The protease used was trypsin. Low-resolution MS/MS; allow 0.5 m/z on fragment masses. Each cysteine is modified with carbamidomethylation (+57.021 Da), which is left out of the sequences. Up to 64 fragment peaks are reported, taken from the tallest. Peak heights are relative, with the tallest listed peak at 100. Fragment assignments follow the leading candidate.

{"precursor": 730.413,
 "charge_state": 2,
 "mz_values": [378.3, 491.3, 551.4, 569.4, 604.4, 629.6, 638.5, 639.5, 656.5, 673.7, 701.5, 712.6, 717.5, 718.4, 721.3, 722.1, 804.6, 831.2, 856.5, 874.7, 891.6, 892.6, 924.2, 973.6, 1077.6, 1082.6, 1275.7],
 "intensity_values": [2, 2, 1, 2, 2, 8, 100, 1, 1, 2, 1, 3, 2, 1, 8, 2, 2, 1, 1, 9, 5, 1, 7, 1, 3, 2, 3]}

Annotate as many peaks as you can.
{"491.3": "y5", "604.4": "y6", "804.6": "y8", "891.6": "y9", "1077.6": "y10", "1275.7": "y12", "569.4": "b5", "1082.6": "b10", "874.7": "y9-NH3", "629.6": "y12-H2O++", "551.4": "b5-H2O", "638.5": "y12++ or b6-H2O", "892.6": "y9 isotope"}

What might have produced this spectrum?
LAPTWSSIILGSSK [99%]

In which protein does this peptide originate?
Uncharacterized protein (A0A8W8JXT4), residues 453 to 466.